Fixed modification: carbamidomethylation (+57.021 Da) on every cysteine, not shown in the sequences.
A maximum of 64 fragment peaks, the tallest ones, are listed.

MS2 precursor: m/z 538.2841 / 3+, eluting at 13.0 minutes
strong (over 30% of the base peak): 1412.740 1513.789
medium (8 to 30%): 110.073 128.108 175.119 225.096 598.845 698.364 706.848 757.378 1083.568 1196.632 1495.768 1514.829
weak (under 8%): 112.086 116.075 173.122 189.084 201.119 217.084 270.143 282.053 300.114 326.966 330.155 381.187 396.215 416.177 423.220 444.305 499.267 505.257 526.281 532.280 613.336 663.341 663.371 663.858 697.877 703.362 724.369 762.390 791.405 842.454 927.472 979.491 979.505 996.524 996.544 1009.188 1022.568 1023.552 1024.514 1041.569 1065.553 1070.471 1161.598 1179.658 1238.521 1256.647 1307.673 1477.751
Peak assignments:
y1	175.119
y3	444.305
y8	996.524
y9	1083.568
y10	1196.632
y11^2	663.341
y12	1412.740
y13	1513.789
y13^2	757.378
y5-NH3	613.336
y7-NH3	842.454
y8-NH3	979.505
y9-H2O	1065.553
y11-H2O	1307.673
y12-NH3^2	698.364
y13-H2O	1495.768
b3-H2O	270.143
prec-H2O^3	532.280
internal SE	217.084
internal TQGE	416.177
imm H	110.073
imm R-NH3	112.086
Rank 1: VTSELSHTQGELRR, secure, 99%
Precursor error: -1.5 ppm
Share of listed intensity explained: 63%
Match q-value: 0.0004
Neutral mass: 1611.830 Da
Residues the ladder does not order: H7-E11, L12-R13

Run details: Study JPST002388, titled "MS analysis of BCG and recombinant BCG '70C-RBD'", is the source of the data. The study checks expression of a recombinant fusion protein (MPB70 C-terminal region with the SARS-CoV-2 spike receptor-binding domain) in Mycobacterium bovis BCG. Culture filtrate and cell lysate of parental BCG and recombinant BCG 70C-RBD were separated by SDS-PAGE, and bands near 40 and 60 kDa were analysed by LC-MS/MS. Sample details: organism: Mycobacterium bovis BCG; medium: Sauton medium; extract: SDS-PAGE gel band, in-gel trypsin digest. Peptides were generated by digestion with trypsin. For these measurements the instrument was TripleTOF 5600.